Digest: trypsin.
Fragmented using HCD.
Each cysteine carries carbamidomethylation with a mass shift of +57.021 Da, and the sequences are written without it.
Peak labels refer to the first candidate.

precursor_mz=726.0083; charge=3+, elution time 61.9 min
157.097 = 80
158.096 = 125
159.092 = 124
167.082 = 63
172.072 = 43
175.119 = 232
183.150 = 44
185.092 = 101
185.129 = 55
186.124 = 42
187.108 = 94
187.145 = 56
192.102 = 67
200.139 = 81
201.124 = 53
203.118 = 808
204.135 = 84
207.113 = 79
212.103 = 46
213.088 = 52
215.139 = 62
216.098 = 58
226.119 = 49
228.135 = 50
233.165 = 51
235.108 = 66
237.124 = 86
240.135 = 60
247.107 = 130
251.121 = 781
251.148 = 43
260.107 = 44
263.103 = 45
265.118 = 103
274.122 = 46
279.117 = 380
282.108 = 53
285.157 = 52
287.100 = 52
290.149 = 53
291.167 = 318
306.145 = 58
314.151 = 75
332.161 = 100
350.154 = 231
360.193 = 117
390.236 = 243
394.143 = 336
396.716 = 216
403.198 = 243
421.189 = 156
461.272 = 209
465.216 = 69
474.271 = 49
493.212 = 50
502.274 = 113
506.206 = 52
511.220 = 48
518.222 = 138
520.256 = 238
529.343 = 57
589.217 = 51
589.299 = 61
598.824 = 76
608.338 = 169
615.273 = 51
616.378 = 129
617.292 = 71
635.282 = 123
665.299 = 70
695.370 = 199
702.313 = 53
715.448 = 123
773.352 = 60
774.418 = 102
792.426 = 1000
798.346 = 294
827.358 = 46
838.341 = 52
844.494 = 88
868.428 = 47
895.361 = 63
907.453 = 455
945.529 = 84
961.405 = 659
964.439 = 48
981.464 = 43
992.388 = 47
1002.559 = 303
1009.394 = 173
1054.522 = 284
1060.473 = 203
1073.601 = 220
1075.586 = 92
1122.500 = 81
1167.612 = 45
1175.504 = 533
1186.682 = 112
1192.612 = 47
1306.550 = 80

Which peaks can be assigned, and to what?
y2 (204.135) | y3 (291.167) | y4 (390.236) | y5 (461.272) | y6 (608.338) | y7 (695.370) | y8 (792.426) | y8^2 (396.716) | y9 (907.453) | y10 (1054.522) | y11 (1167.612) | b2 (279.117) | b3 (350.154) | b4 (421.189) | b8 (838.341) | b9 (895.361) | b10 (1009.394) | b11 (1122.500) | y2-H2O (186.124) | y2-NH3 (187.108) | y8-H2O (774.418) | b10-NH3 (992.388) | a2 (251.121) | int MAA (274.122) | int GNL (285.157) | int DGN (287.100) | int SFA (306.145) | int PSF-H2O (314.151) | int PSF (332.161) | int PSFA (403.198) | int PSFAVS (589.299)

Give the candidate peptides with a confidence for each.
  FMAASSQDGNLFDPSFAVSGK (prob. 99%)